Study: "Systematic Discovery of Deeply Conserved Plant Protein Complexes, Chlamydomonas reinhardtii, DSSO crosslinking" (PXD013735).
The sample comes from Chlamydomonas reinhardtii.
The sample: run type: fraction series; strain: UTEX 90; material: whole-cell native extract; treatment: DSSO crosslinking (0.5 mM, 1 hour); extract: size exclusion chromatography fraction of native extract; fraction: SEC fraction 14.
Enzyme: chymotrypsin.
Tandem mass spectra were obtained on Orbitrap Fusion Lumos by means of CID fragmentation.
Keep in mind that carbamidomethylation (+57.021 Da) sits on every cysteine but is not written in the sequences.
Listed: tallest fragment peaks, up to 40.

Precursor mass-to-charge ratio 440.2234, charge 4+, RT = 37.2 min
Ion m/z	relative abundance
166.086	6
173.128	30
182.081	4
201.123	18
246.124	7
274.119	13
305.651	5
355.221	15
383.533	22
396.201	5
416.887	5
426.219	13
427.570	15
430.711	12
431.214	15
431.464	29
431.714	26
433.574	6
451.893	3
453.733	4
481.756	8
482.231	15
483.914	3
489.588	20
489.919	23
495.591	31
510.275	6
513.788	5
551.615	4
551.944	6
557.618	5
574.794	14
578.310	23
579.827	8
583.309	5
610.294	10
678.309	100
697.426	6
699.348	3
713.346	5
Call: SWLPRHELEQSRGY - 0.99
Monoisotopic mass: 1756.8645 Da; Precursor mass error: -0.0 ppm; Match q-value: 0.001; Source protein: Uncharacterized protein (CHLRE_14g629050v5, A8IUY6); Species: Chlamydomonas reinhardtii; Stretches of unproven order: L3-E7, S11-G13
Peak annotations: y(1) (182.081) | a(2) (246.124) | b(2) (274.119) | y(5)++ (305.651) | b(9)+++ (383.533) | b(10)+++ (426.219) | b(7)++ (453.733) | y(4) (482.231) | y(12)+++ (495.591) | b(8)++ (510.275) | y(13)+++ (557.618) | b(9)++ (574.794) | y(5) (610.294)